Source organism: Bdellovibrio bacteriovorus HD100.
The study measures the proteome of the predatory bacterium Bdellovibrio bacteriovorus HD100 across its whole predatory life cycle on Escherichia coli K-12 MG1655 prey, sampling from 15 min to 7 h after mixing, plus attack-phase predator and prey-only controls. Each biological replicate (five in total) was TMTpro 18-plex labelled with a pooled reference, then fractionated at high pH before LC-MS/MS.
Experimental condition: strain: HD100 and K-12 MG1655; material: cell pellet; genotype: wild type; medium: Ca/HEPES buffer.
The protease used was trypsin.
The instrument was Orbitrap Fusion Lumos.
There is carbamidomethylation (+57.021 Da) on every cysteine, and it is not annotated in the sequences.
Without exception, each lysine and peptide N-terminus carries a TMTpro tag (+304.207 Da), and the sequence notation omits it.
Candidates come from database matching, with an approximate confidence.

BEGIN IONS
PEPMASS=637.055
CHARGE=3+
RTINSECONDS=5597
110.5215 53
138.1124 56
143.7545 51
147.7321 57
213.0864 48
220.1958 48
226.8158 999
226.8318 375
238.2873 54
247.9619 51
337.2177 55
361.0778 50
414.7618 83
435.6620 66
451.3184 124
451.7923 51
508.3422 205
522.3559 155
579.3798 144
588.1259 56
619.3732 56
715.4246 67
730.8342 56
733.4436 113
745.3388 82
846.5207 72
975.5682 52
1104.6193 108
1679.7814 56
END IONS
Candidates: {"LEVSLEELLAGK": "confident, 99%"}
Calculated mass: 1908.1429 Da; Matched intensity: 26%; Bonds covered: 7 of 11; From protein: Uncharacterized protein (Bd2361, Q6MKM7); Location: 240-251; Species: Bdellovibrio bacteriovorus; Measured neutral mass: 1908.143 Da; Stretches of unproven order: L1-S4
Identified fragments: 451.3184 -> y1 | 508.3422 -> y2 | 579.3798 -> y3 | 715.4246 -> b4-H2O | 733.4436 -> b4 | 846.5207 -> b5 | 975.5682 -> b6 | 1104.6193 -> b7